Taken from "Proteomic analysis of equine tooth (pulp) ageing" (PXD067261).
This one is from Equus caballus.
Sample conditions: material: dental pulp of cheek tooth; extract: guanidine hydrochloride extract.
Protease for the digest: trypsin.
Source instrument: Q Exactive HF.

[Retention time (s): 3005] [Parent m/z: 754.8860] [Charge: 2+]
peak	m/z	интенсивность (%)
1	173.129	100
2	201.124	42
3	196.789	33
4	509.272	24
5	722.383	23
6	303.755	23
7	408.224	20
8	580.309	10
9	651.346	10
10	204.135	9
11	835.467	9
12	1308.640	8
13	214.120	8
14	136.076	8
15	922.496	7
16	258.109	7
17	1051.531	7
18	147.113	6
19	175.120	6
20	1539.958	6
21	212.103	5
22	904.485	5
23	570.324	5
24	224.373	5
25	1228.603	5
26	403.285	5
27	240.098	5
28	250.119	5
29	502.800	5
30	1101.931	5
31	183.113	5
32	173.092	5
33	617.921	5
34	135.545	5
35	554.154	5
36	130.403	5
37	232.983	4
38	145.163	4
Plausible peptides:
  TVEGAESIAAATGFGK (confident)
PTMs: none | Chemical formula: C65H105N17O24 | Mass error: +3.7 ppm | Intensity explained: 67% | Cleavages seen: 10 of 15 | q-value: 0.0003 | From protein: Gamma-synuclein (SNCA, A0A3Q2HXE8) | Protein positions: 81-96 | Organism: Equus caballus
Peak assignments: 147.113 y1; 204.135 y2; 408.224 y4; 509.272 y5; 580.309 y6; 651.346 y7; 722.383 y8; 835.467 y9; 922.496 y10; 1308.640 y14; 201.124 b2; 904.485 y10-H2O; 183.113 b2-H2O; 173.129 a2; 173.092 int(AT); 214.120 int(AAA); 240.098 int(EGA-H2O); 258.109 int(EGA)